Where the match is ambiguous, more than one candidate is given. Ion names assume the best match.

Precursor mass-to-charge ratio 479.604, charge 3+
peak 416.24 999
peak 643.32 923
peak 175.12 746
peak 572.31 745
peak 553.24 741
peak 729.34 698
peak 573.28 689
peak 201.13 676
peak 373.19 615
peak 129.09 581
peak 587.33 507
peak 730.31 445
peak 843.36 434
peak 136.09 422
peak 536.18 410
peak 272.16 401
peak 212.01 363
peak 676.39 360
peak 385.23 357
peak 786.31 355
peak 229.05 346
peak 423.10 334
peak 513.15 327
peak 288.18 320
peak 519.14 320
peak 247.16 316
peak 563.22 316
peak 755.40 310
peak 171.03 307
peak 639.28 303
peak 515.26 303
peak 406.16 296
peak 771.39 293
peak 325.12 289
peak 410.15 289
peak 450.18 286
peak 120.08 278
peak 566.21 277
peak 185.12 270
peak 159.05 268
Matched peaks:
mz,ion
175.12,y1 +R
416.24,y4 +GIA
515.26,y5 +V
572.31,y6 +G
643.32,y7 +A
771.39,y8 +Q
229.05,b2 +NN
553.24,b6
587.33,b13-18^2
201.13,a2
325.12,b7-18^2 or b7-17^2
Peptide: NNPGGLLQAGVGIAR
Probability: 99%
Chemical formula: C61H105N21O19
Theoretical neutral mass: 1435.7896 Da
Share of listed intensity explained: 38%
Bonds covered: 8 of 14
Taxon: Trichodesmium erythraeum

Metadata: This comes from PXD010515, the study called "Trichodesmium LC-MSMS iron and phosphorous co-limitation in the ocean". The biological material was derived from Trichodesmium erythraeum IMS101. Experimental condition: strain: IMS101. Digestion of the proteins employed trypsin. The experiment used Orbitrap Fusion as its mass spectrometer. MS2 resolution: low (0.5 m/z tolerance).